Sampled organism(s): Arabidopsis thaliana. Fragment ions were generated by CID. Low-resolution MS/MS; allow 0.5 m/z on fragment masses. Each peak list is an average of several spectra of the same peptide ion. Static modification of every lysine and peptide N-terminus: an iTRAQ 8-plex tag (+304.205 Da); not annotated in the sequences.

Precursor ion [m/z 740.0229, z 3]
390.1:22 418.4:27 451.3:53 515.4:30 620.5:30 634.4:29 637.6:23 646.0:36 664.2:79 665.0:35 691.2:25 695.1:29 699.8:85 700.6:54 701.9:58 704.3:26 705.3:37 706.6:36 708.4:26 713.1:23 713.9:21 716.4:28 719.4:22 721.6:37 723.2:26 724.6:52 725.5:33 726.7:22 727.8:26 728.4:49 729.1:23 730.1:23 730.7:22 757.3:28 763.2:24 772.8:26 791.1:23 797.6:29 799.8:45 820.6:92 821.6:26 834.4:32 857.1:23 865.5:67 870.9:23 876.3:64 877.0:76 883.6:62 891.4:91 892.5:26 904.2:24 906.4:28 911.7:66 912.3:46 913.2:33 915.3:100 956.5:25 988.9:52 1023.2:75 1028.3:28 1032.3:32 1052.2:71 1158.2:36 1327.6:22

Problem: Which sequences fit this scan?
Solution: ITADDAPGETWHMVFSH 0.99

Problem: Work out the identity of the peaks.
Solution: y3 390.1, b1 418.4, y5 620.5, y11^2 664.2, y12^2 699.8, b4 705.3, y6 757.3, b12-18^2 791.1, b12^2 799.8, b5 820.6, b5 isotope 821.6, b13^2 865.5, b6 891.4, b6 isotope 892.5, b14^2 915.3, b15^2 988.9, b16^2 1032.3, y11 1327.6

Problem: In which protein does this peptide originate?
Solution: Ferredoxin--NADP reductase, leaf isozyme 2, chloroplastic (LFNR2, Q8W493), residues 103 to 119.

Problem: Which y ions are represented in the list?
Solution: y3, y5, y6, y11 and y12.